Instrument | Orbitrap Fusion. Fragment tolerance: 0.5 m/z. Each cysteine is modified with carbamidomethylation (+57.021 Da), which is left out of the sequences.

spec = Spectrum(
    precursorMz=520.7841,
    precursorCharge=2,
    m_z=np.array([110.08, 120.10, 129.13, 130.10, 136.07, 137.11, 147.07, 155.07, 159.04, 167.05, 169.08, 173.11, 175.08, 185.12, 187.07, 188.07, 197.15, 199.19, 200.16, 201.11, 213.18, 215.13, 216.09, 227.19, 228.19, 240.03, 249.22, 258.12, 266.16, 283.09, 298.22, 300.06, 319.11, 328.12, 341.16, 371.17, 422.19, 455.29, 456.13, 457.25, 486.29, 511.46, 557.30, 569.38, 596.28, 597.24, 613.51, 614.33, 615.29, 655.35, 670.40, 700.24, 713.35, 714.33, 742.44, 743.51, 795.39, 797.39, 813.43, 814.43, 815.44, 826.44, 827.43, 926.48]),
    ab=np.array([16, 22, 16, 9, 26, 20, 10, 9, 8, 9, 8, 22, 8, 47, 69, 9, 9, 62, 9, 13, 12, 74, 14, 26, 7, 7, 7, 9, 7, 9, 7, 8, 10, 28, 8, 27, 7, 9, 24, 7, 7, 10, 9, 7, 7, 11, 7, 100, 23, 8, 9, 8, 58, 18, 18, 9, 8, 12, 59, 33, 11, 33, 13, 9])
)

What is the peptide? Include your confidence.
DVLVGADSVR[Label:13C(6)15N(4)] (99%)

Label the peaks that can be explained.
- y1+, 185.12
- y3+, 371.17
- y4+, 486.29
- y5+, 557.30
- y6+, 614.33
- y7+, 713.35
- y8+, 826.44
- b2+, 215.13
- b3+, 328.12
- b7+, 670.40
- y1-H2O+, 167.05
- y2-H2O+, 266.16
- y6-H2O+, 596.28
- y6-NH3+, 597.24
- b2-H2O+, 197.15
- a2+, 187.07
- a3+, 300.06
- y6+ 13C, 615.29
- y7+ 13C, 714.33
- y8+ 13C, 827.43